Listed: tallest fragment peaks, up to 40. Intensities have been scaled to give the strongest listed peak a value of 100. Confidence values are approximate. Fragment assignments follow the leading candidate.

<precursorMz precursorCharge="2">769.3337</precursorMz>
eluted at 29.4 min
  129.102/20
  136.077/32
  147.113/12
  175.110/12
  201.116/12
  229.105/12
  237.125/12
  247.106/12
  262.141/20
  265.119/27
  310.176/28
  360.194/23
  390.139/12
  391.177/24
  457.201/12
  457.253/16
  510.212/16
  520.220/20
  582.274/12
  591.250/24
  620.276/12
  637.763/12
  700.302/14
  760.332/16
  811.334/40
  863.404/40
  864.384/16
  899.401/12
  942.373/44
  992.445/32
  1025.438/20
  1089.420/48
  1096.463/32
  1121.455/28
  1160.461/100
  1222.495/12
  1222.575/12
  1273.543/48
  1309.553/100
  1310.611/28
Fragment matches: 147.113 -> y1+, 262.141 -> y2+, 391.177 -> y3+, 520.220 -> y4+, 811.334 -> y7+, 942.373 -> y8+, 1089.420 -> y9+, 1160.461 -> y10+, 1273.543 -> y11+, 265.119 -> b2+, 129.102 -> y1-H2O+, 1096.463 -> y10-CH4SO+, 247.106 -> b2-H2O+, 360.194 -> b3-H2O+, 237.125 -> a2+, 760.332 -> precursor-H2O++, 136.077 -> Imm-Y
Possible identities:
1. YTIAM[Oxidation]MGYAEEDK (high)
Elemental formula: C66H100N14O24S2 | Monoisotopic mass: 1536.6476 Da | Mass error: +3.4 ppm | Intensity explained: 52% | Bond coverage: 9 of 12 | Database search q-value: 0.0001 | Neutral mass: 1536.653 Da

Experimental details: The study asks how after-ripening, which reduces grain dormancy, changes phosphosignaling in barley embryos during water imbibition. Freshly harvested and after-ripened half-grains were imbibed for 0, 1, 3 and 10 h, and the phosphoproteomes of the dissected embryos were compared. Cleavage enzyme: trypsin. Data were collected on TripleTOF 5600.